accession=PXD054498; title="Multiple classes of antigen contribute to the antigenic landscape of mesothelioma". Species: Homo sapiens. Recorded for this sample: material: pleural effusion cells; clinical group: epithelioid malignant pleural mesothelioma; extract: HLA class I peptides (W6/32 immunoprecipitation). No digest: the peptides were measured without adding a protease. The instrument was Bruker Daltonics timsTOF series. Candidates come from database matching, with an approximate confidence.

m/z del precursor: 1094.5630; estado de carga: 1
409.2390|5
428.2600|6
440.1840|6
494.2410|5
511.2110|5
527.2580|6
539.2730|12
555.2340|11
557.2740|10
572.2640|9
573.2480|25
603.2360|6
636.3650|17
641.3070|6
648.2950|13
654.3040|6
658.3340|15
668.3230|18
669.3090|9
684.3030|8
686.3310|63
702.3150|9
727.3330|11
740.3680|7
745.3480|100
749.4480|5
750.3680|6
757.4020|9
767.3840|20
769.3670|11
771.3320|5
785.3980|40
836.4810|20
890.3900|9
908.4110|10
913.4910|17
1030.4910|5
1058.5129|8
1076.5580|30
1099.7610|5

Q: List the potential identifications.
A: EESLNIVKY - confident

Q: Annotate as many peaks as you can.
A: y3 (409.2390); y5 (636.3650); y6 (749.4480); y7 (836.4810); b5 (573.2480); b6 (686.3310); b7 (785.3980); b8 (913.4910); b5-H2O (555.2340); b6-H2O (668.3230); b6-NH3 (669.3090); b7-H2O (767.3840); a6 (658.3340); a7 (757.4020); prec-H2O (1076.5580)
Probably co-isolated: GEYPPGTSTW, charge 1, m/z 1094.48; its peaks: y6 (648.2950); y7 (745.3480); b9 (890.3900); y8 (908.4110)